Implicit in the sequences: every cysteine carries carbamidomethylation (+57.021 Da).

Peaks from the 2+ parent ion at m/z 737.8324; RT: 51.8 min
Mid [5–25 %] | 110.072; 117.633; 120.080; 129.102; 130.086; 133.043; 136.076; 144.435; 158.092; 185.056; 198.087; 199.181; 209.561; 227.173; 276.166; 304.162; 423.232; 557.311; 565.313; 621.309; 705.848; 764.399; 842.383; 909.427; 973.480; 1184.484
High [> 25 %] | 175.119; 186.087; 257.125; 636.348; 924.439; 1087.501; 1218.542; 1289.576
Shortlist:
* NAAMYCQAAAFTR	firm
Molecular formula: C62H95N19O19S2 | Share of listed intensity explained: 72% | Backbone bonds with an ion: 10 of 12 | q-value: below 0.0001 | Protein: Myosin head (Motor domain) domain-containing protein (TGME49_291020, S8F3J9)
Assignments:
175.12  y1 +R
276.17  y2 +T
423.23  y3 +F
565.31  y5 +AA
636.35  y6 +A
764.40  y7 +Q
924.44  y8 +C
1087.50  y9 +Y
1218.54  y10 +M
1289.58  y11 +A
186.09  b2 +NA
257.13  b3 +A
158.09  a2
120.08  F immonium
133.04  C(cam) immonium
136.08  Y immonium

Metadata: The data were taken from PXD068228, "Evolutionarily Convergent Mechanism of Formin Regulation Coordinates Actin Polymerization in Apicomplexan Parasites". organism=Toxoplasma gondii ME49. Sample details: strain: ME49; extract: in-gel tryptic digest. The proteins underwent trypsin digestion. Measured on Orbitrap Eclipse.